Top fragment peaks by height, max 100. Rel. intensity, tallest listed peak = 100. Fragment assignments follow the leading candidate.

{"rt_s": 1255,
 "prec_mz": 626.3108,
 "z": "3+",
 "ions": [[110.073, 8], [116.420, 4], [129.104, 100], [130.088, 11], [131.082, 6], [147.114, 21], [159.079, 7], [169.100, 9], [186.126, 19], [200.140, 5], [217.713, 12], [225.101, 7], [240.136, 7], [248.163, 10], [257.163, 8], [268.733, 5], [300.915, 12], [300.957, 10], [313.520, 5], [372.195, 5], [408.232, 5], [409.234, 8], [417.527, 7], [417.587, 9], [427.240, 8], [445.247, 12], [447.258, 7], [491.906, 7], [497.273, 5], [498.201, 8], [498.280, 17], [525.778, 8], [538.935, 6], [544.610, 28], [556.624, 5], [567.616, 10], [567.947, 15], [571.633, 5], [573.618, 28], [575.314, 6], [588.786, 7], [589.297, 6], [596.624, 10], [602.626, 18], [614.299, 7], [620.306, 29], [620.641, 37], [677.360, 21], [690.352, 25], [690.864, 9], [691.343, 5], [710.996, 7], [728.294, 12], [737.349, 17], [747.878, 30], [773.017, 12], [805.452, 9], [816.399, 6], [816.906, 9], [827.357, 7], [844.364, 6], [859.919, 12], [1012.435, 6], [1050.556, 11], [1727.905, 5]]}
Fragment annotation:
147.114 y1
248.163 y2
447.258 y4
677.360 y6
805.452 y7
1050.556 y10
525.778 y10^2+
575.314 y11^2+
690.352 y13^2+
747.878 y14^2+
816.399 y15^2+
544.610 y15^3+
859.919 y16^2+
573.618 y16^3+
602.626 y17^3+
159.079 b2
498.201 b5
728.294 b7
827.357 b8
129.104 y1-H2O
130.088 y1-NH3
445.247 y8-NH3^2+
131.082 a2
620.306 parent-H2O^3+
620.641 parent-NH3^3+
110.073 imm(H)
816.906 y15^2+ M+1
Best match: ASSHDTEVSGTKTEQATK (very strong)
Modified residues: none | Theoretical neutral mass: 1875.8810 Da | Mass error: +15.7 ppm | Bond coverage: 12 of 17 | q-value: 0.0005

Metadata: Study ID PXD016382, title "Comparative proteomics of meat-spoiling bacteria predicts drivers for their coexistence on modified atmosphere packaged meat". Sample details: material: bacterial cells; medium: meat simulation medium; time: exponential growth phase. Proteins were subjected to digestion with trypsin. The mass spectrometer used was Q Exactive HF-X, with HCD as the fragmentation method.